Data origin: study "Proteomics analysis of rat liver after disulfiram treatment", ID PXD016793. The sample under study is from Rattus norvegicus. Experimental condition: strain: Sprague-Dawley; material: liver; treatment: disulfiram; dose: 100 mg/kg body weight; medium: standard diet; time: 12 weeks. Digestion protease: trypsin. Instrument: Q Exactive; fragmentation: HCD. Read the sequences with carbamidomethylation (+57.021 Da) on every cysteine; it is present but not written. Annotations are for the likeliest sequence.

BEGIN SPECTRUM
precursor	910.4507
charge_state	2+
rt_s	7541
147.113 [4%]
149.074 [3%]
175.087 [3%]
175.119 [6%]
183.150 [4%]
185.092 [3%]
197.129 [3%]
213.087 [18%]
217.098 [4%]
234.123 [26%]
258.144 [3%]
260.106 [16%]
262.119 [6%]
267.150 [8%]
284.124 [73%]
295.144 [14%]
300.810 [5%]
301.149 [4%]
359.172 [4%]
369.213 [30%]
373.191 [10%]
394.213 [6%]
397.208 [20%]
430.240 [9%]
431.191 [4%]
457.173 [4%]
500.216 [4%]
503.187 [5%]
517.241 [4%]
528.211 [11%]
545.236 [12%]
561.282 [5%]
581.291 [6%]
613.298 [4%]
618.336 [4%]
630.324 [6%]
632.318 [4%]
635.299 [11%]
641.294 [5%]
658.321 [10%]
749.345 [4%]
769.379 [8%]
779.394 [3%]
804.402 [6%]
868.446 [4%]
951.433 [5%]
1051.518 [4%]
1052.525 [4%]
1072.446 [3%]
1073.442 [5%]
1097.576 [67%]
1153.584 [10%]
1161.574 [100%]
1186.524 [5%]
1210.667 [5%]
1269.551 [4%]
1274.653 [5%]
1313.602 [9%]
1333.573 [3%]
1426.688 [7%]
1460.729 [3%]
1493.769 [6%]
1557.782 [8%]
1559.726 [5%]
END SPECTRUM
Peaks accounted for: 295.144 b2 | 1153.584 y11 | 1313.602 y12 | 430.240 y4 | 267.150 a2 | 769.379 y7 | 1426.688 y13 | 630.324 b11++ | 175.119 y1 | 394.213 b3 | 561.282 y5 | 1052.525 b9 13C | 868.446 y8 | 1051.518 b9 | 632.318 y6
Putative peptide: FFVLCGDLVHAMPGTR
Probability correct: 0.90
Modified residues: only the fixed ones | Chemical formula: C82H126N22O21S2 | Theoretical neutral mass: 1818.8909 Da | Intensity explained: 16% | Bonds covered: 10 of 15 | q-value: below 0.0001 | Protein match: Serine/threonine-protein phosphatase CPPED1 (Cpped1, Q66H71) | Location: 84-99 | Organism: Rattus norvegicus
Apparently also in the isolation window: NFPDAIPLM[Oxidation]GEQALMR, charge 2, m/z 909.95; its peaks: 262.119 b2 | 359.172 b3 | 545.236 b5 | 618.336 y5 | 658.321 b6 | 804.402 y7 | 951.433 y8 | 1161.574 y10 | 1274.653 y11 | 1460.729 y13 | 1557.782 y14